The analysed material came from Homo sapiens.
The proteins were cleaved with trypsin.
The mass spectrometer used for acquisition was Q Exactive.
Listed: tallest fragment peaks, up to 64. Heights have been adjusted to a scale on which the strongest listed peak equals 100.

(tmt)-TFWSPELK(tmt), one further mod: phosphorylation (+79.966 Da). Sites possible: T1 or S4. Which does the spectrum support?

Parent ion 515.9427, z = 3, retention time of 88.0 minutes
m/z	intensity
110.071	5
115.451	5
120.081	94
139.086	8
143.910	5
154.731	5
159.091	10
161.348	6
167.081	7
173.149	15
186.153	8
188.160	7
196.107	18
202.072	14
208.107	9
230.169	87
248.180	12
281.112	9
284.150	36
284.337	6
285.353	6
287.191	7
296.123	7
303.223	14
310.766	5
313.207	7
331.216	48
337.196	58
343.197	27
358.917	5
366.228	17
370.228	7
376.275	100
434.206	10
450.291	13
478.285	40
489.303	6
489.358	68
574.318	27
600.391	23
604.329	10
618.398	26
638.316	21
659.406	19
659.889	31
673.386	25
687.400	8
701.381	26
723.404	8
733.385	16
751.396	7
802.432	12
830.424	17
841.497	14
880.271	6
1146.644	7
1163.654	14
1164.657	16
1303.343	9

The modification is located at S4, i.e. (tmt)-TFWS(ph)PELK(tmt). Modification at S4 explains b1 at 331.216 and b2 at 478.285; modification at T1 does not.

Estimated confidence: 99%
Fragment matches:
* 120.081 = F immonium
* 159.091 = W immonium
* 230.169 = cleaved tag
* 303.223 = a1
* 331.216 = b1
* 376.275 = y1
* 450.291 = a2
* 478.285 = b2
* 489.358 = y2
* 600.391 = y3-H2O
* 618.398 = y3
* 733.385 = b4-H3PO4